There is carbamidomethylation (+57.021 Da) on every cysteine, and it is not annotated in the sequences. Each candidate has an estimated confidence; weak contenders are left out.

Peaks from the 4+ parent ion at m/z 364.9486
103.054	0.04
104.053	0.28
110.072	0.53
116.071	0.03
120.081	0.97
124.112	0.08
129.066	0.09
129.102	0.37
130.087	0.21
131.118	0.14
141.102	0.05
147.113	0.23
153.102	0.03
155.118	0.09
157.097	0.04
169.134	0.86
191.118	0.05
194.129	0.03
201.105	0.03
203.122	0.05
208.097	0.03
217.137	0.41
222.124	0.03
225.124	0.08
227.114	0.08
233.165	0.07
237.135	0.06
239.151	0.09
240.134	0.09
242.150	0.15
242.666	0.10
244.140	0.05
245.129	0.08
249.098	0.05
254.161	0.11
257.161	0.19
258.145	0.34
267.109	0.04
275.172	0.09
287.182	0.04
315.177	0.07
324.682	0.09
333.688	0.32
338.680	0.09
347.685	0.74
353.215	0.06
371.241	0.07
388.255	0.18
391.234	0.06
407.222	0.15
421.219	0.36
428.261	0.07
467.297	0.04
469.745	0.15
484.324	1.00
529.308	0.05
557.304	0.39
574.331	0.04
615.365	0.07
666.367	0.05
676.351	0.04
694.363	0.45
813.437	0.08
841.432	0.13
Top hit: SRALEHFPMLQK
Probability correct: 99%
PTMs: none; Formula: C65H105N19O17S; Explained intensity: 59%; Bonds covered: 10 of 11; Source protein: Glycerol-3-phosphate dehydrogenase, mitochondrial (Gpd2, Q64521); Residues: 198-209; Species: Mus musculus; Stretches of unproven order: S1-R2
Interpreted peaks:
* 104.053 = immonium M
* 110.072 = immonium H
* 120.081 = immonium F
* 129.102 = y1-H2O
* 130.087 = y1-NH3
* 147.113 = y1
* 227.114 = b2-NH3
* 242.150 = internal LQ
* 244.140 = b2
* 245.129 = internal FP
* 249.098 = internal EH-H2O
* 257.161 = y2-H2O
* 258.145 = y2-NH3
* 267.109 = internal EH
* 275.172 = y2
* 287.182 = a3
* 315.177 = b3
* 338.680 = b6-H2O 2+
* 347.685 = b6 2+
* 388.255 = y3
* 421.219 = b7 2+
* 428.261 = b4
* 469.745 = b8 2+
* 529.308 = a5
* 557.304 = b5
* 666.367 = a6
* 676.351 = b6-H2O
* 694.363 = b6
* 813.437 = a7
* 841.432 = b7

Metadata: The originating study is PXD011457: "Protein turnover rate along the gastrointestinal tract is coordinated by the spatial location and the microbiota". Sampled organism(s): Mus musculus. Experimental condition: fraction: SAX fraction pH 11. enzyme=trypsin. Tandem mass spectra were obtained by HCD.